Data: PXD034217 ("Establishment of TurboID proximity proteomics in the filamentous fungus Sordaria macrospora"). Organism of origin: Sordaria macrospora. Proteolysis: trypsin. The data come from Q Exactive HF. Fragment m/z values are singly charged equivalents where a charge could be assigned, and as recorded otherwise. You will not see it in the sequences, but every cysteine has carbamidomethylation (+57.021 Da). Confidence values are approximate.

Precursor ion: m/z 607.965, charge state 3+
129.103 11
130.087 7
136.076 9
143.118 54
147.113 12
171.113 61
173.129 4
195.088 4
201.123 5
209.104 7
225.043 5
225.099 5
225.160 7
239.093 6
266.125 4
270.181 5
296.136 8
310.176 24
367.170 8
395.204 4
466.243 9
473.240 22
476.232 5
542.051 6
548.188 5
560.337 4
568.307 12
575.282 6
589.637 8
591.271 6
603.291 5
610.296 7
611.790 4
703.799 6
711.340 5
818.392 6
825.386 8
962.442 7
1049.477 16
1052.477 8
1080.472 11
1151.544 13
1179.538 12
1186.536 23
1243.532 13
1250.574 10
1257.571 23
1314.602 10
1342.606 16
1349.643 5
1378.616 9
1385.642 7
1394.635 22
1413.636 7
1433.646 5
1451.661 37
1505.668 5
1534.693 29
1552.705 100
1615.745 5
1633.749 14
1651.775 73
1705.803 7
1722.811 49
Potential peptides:
1. VAVTGHAHSHNTHYYK [99%]
Modified residues: none
Formula: C81H116N26O23
Monoisotopic mass: 1820.8707 Da
Share of listed intensity explained: 75%
Bonds covered: 15 of 15
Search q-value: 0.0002
Peak annotations:
147.113  y1+
310.176  y2+
473.240  y3+
610.296  y4+
711.340  y5+
825.386  y6+
962.442  y7+
1049.477  y8+
1186.536  y9+
1257.571  y10+
1394.635  y11+
1451.661  y12+
1552.705  y13+
1651.775  y14+
1722.811  y15+
171.113  b2+
270.181  b3+
1349.643  b13+
129.103  y1-H2O+
130.087  y1-NH3+
1433.646  y12-H2O+
1534.693  y13-H2O+
1633.749  y14-H2O+
1705.803  y15-NH3+
143.118  a2+
173.129  VT-CO internal
195.088  GH internal
201.123  VT internal
209.104  HA internal
225.099  HS internal
266.125  GHA internal
296.136  TGH internal
367.170  TGHA internal
395.204  VTGH internal
136.076  immonium Y